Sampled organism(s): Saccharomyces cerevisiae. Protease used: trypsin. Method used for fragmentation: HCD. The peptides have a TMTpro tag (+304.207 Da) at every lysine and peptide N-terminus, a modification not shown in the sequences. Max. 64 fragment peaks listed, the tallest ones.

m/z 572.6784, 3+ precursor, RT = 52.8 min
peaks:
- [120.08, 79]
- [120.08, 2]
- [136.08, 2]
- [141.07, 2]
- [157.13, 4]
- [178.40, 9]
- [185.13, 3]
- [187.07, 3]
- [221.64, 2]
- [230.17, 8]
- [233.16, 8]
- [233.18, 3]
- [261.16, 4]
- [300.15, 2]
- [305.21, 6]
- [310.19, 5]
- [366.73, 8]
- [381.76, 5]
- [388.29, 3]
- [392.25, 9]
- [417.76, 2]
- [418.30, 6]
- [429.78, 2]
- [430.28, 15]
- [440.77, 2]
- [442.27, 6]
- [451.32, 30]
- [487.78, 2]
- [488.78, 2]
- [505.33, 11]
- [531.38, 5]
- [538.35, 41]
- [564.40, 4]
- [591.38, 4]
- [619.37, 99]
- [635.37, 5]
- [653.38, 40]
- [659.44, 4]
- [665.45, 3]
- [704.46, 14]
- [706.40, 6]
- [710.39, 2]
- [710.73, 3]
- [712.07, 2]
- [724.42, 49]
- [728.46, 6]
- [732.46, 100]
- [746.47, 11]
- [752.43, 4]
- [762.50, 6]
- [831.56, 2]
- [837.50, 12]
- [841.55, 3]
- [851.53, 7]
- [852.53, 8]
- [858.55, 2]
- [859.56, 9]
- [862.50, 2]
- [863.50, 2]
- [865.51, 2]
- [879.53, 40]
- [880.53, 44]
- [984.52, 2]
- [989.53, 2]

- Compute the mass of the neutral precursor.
  It comes to 1715.013 Da, via (m/z − 1.00728) × 3.

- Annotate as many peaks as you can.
    451.32 y1 +K
  538.35 y2 +S
  653.38 y3 +D
  724.42 y4 +A
  837.50 y5 +I
  392.25 b1 +S
  505.33 b2 +L
  619.37 b3 +N
  732.46 b4 +L
  879.53 b5 +F
  635.37 y3-H2O
  706.40 y4-H2O
  862.50 b5-NH3
  591.38 a3
  704.46 a4
  851.53 a5
  157.13 int. IA-CO
  185.13 int. IA
  187.07 int. AD
  233.16 int. LF-CO
  261.16 int. LF
  300.15 int. IAD
  120.08 immonium F
  305.21 intact tag
  863.50 b5-NH3 isotope
  880.53 b5 isotope

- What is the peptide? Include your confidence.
  SLNLFIADSK
Conf.: very high

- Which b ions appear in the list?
  b1, b2, b3, b4 and b5.